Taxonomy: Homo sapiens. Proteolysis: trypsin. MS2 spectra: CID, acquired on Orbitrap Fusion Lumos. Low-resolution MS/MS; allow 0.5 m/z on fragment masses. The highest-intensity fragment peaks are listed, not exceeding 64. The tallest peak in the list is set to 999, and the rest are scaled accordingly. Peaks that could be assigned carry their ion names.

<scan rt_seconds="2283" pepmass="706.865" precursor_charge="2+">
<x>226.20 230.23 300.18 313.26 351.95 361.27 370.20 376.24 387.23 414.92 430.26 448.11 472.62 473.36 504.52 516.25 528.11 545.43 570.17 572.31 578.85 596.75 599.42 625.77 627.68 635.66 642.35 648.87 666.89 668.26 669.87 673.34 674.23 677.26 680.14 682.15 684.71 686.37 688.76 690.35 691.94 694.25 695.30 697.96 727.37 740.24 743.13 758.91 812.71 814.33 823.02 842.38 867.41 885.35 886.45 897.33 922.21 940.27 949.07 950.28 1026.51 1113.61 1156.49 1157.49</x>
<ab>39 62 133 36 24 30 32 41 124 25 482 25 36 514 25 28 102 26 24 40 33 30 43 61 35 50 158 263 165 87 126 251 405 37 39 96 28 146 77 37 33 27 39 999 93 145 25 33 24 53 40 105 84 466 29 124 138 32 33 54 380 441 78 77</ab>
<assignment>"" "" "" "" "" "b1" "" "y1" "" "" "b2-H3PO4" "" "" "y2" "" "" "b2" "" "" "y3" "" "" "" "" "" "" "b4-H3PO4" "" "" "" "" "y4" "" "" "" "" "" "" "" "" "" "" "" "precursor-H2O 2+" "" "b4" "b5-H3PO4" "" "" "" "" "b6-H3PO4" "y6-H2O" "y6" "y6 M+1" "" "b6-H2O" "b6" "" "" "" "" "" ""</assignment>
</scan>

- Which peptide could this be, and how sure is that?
  - [TMT6plex]-MS[Phospho]PDTVPK[TMT6plex] (secure)

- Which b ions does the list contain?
  b1, b2, b4 and b6.